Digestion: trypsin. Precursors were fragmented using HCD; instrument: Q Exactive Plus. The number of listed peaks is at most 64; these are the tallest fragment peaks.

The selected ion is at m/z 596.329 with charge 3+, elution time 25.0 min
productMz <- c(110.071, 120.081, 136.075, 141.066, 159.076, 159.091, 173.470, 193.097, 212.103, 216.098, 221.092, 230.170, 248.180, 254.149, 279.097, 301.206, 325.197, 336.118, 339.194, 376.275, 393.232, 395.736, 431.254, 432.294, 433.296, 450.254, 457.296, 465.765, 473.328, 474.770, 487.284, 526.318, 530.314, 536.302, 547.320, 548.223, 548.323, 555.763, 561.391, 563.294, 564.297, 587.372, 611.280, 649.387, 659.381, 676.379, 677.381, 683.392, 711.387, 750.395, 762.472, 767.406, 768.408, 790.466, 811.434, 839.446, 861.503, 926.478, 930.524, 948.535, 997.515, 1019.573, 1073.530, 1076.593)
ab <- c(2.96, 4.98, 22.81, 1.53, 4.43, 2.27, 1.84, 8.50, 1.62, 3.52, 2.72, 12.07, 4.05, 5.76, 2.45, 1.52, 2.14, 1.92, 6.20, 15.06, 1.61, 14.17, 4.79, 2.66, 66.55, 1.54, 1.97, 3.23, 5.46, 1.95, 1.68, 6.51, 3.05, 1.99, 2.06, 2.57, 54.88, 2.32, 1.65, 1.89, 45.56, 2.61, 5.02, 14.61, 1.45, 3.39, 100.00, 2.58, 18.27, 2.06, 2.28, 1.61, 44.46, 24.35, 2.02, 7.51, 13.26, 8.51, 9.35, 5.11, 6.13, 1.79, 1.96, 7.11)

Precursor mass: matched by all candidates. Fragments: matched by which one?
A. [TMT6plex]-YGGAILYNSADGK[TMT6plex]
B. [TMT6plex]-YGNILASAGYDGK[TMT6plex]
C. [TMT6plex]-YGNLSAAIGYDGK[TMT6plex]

B

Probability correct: 0.99
Fragment assignments:
- y1, 376.275
- y2, 433.296
- y3, 548.323
- y4, 711.387
- y5, 768.408
- y6, 839.446
- y7, 926.478
- y8, 997.515
- b1, 393.232
- b2, 450.254
- b3, 564.297
- b4, 677.381
- b5, 790.466
- b6, 861.503
- b7, 948.535
- b8, 1019.573
- b9, 1076.593
- y3-H2O, 530.314
- y5-H2O, 750.395
- b7-H2O, 930.524
- a3, 536.302
- a4, 649.387
- a5, 762.472
- int AS-H2O, 141.066
- int AS, 159.076
- int GY-CO, 193.097
- int SAG, 216.098
- int GY, 221.092
- int YD, 279.097
- int GYD, 336.118
- immonium Y, 136.075
- tag ion, 230.170